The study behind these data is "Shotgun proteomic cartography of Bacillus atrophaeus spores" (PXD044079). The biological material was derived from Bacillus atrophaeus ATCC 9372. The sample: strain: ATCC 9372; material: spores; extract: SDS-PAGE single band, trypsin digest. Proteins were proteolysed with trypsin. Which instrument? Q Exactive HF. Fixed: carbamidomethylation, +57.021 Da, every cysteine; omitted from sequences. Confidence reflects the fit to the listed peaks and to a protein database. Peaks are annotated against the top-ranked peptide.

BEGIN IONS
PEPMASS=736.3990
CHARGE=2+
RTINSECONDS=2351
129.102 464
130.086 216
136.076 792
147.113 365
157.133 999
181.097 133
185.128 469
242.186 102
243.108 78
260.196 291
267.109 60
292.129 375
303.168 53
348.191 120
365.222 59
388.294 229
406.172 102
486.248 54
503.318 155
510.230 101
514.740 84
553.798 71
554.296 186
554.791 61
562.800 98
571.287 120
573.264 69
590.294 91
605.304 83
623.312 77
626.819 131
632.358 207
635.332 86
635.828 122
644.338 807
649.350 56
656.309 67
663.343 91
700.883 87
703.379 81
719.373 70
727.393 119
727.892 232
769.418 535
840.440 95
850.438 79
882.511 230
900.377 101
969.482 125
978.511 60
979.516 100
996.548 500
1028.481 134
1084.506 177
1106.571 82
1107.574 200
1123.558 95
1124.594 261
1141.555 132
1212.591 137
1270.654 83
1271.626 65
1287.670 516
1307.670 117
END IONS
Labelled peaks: a2 at 157.133, y10++ at 644.338, Imm-Y at 136.076, y6 at 769.418, y10 at 1287.670, y8 at 996.548, b2 at 185.128, y1-H2O at 129.102, internal YQ at 292.129, y1 at 147.113, y2 at 260.196, y9 at 1124.594, prec-NH3++ at 727.892, y7 at 882.511, y3 at 388.294, y1-NH3 at 130.086, y5 at 632.358, y9-NH3 at 1107.574, y9-NH3++ at 554.296, b9 at 1084.506, y4 at 503.318, b10 at 1212.591, b8 at 969.482, y10-NH3++ at 635.828, b3 at 348.191, prec-H2O++ at 727.393, b11-H2O at 1307.670, internal YQN at 406.172, y2-H2O at 242.186, internal HEDK at 510.230, y8-NH3 at 979.516, y9++ at 562.800, b7 at 840.440, b11++ at 663.343, b5 at 590.294, y11++ at 700.883, y10-H2O++ at 635.332, y10-NH3 at 1270.654, b6 at 703.379, internal QN at 243.108, y9-H2O++ at 553.798, b5-NH3 at 573.264, internal HE at 267.109
Interpretation: AIYQNLHEDKLK
Confidence: 99%
Mods: none
Intensity explained: 85%
Backbone bonds with an ion: 11 of 11
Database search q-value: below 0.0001
Species: Bacillus atrophaeus